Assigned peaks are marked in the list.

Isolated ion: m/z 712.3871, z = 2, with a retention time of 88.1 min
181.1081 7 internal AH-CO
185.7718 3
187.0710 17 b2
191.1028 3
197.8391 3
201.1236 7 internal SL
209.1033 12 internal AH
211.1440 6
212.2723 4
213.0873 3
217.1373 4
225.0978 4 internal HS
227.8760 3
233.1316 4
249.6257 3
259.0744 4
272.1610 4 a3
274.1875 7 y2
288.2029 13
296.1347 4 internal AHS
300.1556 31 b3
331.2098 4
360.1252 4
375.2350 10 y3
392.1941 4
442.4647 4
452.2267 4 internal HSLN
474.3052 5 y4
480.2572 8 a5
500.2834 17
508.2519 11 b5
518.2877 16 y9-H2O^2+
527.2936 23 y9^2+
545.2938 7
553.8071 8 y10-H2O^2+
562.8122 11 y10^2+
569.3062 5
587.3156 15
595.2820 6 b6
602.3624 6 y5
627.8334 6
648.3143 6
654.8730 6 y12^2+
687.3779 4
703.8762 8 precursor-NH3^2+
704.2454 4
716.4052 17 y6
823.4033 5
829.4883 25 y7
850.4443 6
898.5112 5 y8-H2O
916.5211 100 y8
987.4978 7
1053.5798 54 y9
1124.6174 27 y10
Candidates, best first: {"DALAHSLNQVTVR": 0.99}
Modified residues: none
Formula: C60H102N20O20
Precursor error: +1.2 ppm
Cleavages seen: 11 of 12
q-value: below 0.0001
Source protein: Penicillin-binding protein 1 (ponA, Q8KFZ4)
Location: 470-482
Protein's organism: Chlorobaculum tepidum

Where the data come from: The biological source of the sample is Chlorobaculum tepidum TLS. Peptides were produced with trypsin as the protease. Precursor fragmentation: HCD.